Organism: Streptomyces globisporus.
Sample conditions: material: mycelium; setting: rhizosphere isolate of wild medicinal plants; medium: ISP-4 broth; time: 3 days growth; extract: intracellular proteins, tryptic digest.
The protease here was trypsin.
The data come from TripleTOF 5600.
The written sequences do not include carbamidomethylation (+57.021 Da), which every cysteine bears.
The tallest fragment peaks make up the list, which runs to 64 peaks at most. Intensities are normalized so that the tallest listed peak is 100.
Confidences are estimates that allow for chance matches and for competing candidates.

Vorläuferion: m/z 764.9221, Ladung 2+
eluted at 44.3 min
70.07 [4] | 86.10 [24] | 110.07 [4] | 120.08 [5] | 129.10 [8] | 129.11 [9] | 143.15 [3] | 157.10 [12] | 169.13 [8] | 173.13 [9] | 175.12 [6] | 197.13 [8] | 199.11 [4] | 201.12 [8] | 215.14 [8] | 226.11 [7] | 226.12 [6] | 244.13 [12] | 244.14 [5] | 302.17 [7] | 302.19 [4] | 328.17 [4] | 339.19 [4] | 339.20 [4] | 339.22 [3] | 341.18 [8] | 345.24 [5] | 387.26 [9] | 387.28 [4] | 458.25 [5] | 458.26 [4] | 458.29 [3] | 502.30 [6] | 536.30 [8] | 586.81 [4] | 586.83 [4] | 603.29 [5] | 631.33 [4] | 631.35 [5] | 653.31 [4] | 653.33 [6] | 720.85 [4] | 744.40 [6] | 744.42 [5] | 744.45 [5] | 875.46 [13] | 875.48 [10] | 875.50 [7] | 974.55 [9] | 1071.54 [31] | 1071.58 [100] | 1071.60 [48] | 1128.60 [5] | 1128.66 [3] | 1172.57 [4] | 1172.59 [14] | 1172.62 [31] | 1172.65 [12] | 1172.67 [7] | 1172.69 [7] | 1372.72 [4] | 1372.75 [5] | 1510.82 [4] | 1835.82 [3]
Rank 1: GVSITPVMIEDVLR - near certain
PTMs: none
Monoisotopic mass: 1527.8331 Da
Precursor error: -2.2 ppm
Share of listed intensity explained: 44%
Backbone bonds with an ion: 10 of 13
From protein: Coenzyme F390 synthase-like protein (Q8GMG7)
Taxon: Streptomyces globisporus
Peak identities: y3+ 387.28, y4+ 502.30, y5+ 631.35, y6+ 744.42, y7+ 875.46, y8+ 974.55, y9+ 1071.58, y9++ 536.30, y10+ 1172.62, y10++ 586.83, y12+ 1372.75, b3+ 244.13, b5+ 458.26, b4-H2O+ 339.20, a2+ 129.10, int. SI 201.12, int. IT 215.14, int. SIT 302.17, L/I immonium 86.10